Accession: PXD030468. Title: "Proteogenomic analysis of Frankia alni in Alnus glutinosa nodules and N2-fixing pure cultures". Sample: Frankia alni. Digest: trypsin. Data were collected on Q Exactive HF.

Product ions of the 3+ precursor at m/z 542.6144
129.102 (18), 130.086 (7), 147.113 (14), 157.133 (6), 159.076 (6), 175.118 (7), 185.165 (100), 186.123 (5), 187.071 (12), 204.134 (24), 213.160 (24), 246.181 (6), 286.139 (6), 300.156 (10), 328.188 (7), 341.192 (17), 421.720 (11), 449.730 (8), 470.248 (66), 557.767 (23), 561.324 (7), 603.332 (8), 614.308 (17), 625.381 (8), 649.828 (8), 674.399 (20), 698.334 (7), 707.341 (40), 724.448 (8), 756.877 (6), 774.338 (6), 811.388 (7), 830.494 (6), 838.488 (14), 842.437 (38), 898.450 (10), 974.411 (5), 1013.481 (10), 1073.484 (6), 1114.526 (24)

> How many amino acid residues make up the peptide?
15 residues.

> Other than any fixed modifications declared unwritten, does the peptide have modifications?
No, nothing to report.

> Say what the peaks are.
147.113 (y1 +K); 204.134 (y2 +G); 341.192 (y3 +H); 898.450 (y8); 449.730 (y8(2+)); 1013.481 (y9 +D); 1114.526 (y10 +T); 557.767 (y10(2+)); 614.308 (y11(2+) +I); 649.828 (y12(2+) +A); 707.341 (y13(2+) +D); 756.877 (y14(2+) +V); 213.160 (b2 +LV); 328.188 (b3 +D); 129.102 (y1-18); 130.086 (y1-17); 186.123 (y2-18); 698.334 (y13-18(2+)); 185.165 (a2); 159.076 (int(DA-28)); 187.071 (int(DA)); 286.139 (int(VDA)); 300.156 (int(DAI))

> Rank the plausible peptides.
LVDAITDSHAYVHGK, confident

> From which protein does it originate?
Nitrogenase molybdenum-iron protein beta chain (nifK, Q0RAV6), residues 360 to 374.

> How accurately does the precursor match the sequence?
Calculation gives m/z 542.6142, hence an error of +0.3 ppm.

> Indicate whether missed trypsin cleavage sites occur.
Count: 0.

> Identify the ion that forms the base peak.
At m/z 185.165 the ion is a2, which denotes the first 2 residues (LV), charge 1+, minus CO.